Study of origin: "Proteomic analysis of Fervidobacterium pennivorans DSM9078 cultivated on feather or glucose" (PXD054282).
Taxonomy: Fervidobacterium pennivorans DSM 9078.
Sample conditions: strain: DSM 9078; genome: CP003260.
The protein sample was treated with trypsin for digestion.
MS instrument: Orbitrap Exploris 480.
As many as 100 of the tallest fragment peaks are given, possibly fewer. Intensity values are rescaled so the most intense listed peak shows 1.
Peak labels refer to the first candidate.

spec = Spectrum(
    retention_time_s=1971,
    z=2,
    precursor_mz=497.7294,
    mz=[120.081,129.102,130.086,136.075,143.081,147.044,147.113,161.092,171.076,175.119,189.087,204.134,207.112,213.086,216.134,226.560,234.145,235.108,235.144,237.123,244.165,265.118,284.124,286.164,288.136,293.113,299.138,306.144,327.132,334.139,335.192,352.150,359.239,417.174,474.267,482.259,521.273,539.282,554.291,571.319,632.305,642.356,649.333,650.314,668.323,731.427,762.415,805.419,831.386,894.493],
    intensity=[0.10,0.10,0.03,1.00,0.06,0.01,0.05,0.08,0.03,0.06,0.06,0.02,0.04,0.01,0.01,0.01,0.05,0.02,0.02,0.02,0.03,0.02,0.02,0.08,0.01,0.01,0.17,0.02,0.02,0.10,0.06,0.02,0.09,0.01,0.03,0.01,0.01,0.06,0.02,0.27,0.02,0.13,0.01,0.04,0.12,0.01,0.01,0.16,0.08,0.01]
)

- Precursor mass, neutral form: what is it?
  In daltons, 993.444, from (m/z − 1.00728) × 2.

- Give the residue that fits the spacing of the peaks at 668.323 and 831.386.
  The separation is 163.063, consistent with tyrosine (Y) at residue mass 163.063.

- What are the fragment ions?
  [(147.113, "y1"), (234.145, "y2"), (335.192, "y3"), (482.259, "y4"), (539.282, "y5"), (668.323, "y6"), (831.386, "y7"), (327.132, "b2"), (129.102, "y1-H2O"), (130.086, "y1-NH3"), (216.134, "y2-H2O"), (521.273, "y5-H2O"), (650.314, "y6-H2O"), (299.138, "a2"), (161.092, "internal-TS-CO"), (171.076, "internal-TS-H2O"), (189.087, "internal-TS"), (265.118, "internal-YE-CO"), (288.136, "internal-GFT-H2O"), (293.113, "internal-YE"), (306.144, "internal-GFT"), (334.139, "internal-EGF"), (120.081, "imm F"), (136.075, "imm Y")]

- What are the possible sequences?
  1. YYEGFTSK, 99%

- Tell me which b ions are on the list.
  b2.

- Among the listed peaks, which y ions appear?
  y1, y2, y3, y4, y5, y6 and y7.